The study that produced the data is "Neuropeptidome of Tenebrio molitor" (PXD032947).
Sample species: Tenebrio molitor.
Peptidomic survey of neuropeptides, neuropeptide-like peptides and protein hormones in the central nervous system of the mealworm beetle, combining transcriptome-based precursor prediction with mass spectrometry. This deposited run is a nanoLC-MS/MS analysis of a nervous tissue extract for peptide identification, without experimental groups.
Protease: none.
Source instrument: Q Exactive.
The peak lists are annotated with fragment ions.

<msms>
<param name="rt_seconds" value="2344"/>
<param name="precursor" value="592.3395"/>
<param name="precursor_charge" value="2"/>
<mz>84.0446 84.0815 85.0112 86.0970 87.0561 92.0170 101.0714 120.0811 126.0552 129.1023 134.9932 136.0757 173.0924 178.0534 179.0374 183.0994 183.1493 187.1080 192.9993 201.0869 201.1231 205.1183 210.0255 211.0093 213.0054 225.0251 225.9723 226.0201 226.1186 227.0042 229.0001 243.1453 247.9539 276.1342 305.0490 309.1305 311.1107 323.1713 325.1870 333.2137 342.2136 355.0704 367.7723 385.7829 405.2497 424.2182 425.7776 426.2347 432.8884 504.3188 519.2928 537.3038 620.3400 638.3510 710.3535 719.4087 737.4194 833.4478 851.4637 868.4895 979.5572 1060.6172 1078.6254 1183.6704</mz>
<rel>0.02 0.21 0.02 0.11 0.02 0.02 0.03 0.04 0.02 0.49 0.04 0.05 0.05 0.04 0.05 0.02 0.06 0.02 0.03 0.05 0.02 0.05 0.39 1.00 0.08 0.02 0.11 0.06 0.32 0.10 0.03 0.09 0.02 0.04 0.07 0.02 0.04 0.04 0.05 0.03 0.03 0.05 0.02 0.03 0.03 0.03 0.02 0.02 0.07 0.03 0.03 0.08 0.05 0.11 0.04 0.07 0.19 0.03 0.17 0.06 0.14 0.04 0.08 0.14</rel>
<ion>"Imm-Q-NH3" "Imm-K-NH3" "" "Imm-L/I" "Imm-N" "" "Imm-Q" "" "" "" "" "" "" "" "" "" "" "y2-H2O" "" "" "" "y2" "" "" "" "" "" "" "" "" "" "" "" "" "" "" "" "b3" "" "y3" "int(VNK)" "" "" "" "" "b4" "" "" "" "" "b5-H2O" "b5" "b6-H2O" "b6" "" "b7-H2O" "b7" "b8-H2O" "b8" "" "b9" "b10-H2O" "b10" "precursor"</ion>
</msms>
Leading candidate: PPQTITVNKVS
Probability correct: 98%
Mods: none
Molecular formula: C52H90N14O17
Monoisotopic mass: 1182.6608 Da
Intensity explained: 31%
Residues the ladder does not order: P1-Q3